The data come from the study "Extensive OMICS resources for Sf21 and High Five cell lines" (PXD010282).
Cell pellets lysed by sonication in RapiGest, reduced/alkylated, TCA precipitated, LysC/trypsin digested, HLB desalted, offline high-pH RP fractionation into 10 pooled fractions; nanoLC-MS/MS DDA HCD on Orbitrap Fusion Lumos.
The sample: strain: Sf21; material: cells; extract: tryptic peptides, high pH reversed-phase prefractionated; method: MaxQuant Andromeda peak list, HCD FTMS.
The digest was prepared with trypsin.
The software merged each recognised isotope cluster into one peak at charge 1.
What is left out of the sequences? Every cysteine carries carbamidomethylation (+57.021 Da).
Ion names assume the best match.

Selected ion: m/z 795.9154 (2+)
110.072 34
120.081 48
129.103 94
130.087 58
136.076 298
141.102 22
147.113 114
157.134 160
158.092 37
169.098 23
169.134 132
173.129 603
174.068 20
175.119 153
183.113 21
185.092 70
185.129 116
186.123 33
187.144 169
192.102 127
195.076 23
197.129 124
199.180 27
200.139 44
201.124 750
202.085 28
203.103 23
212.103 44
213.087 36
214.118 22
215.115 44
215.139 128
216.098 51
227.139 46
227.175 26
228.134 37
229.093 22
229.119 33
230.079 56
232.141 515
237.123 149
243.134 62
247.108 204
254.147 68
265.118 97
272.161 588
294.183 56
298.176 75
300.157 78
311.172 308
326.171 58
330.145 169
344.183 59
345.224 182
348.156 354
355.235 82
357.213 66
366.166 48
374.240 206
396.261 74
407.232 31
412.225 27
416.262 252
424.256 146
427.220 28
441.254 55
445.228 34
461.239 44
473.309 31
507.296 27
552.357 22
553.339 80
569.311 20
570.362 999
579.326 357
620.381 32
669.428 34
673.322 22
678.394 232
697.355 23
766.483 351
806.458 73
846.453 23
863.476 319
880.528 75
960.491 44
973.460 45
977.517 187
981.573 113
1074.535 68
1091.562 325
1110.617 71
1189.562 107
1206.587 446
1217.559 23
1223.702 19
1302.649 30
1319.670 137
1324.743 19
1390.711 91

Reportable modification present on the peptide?
Negative.

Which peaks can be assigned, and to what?
imm. Y: 136.076
internal LA-CO: 157.134
y1-NH3: 158.092
a2: 173.129
y1: 175.119
b2-H2O: 183.113
internal LA: 185.129
internal QV-CO: 200.139
b2: 201.124
y2-NH3: 215.115
internal QV: 228.134
internal NN: 229.093
internal LD: 229.119
internal DN: 230.079
y2: 232.141
b3-H2O: 254.147
b3: 272.161
internal ALD: 300.157
y3: 345.224
y4: 416.262
y5: 579.326
y6: 678.394
y7: 806.458
y8-NH3: 846.453
y8: 863.476
y9-NH3: 960.491
y9: 977.517
y10-NH3: 1074.535
y10: 1091.562
y11-NH3: 1189.562
y11: 1206.587
y12-NH3: 1302.649
y12: 1319.670
y13: 1390.711

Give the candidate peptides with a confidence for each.
SLALDNNGQVYAIGR
Chance of being right: 99%